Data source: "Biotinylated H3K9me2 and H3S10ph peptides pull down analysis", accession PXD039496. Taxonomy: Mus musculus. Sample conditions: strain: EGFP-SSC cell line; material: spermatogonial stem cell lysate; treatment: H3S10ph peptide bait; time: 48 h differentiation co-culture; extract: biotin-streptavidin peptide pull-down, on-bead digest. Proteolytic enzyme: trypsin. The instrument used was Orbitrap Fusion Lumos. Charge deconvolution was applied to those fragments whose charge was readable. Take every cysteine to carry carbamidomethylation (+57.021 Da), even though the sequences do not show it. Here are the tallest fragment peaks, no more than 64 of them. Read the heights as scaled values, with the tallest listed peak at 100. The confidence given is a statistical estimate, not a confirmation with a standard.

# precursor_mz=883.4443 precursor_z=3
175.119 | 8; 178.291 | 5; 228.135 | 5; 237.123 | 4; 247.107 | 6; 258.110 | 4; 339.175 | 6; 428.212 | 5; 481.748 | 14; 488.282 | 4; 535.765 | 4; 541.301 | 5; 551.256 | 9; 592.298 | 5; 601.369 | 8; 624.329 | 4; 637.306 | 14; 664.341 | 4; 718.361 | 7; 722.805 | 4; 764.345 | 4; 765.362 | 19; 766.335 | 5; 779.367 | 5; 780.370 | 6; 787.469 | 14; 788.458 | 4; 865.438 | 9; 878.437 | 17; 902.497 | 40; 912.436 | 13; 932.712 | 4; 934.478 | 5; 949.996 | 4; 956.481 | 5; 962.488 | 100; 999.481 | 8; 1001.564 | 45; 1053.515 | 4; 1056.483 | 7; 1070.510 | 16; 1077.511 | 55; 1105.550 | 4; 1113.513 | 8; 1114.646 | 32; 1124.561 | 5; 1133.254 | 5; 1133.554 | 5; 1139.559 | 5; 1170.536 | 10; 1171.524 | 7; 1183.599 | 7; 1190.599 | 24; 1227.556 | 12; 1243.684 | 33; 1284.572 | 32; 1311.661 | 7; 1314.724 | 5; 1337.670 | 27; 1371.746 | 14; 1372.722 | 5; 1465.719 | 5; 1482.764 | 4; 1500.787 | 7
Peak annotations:
* 175.12 = y1
* 228.14 = b3
* 428.21 = b5
* 481.75 = y8^2
* 541.30 = b6
* 624.33 = b7-H2O
* 718.36 = y6
* 865.44 = y7
* 956.48 = b10
* 962.49 = y8
* 1070.51 = b11
* 1077.51 = y9
* 1183.60 = b12
* 1190.60 = y10
* 1311.66 = b13
* 1337.67 = y11
* 1465.72 = y12
Possible identities:
- VGAAELTADQNLQFIDPFCQIAAR (prob. 99%)
Theoretical neutral mass: 2647.3064 Da | Error: +1.7 ppm | Matched intensity: 39% | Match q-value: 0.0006 | From protein: Ribosomal RNA processing protein 1 homolog A (Rrp1, P56183) | Protein positions: 180-203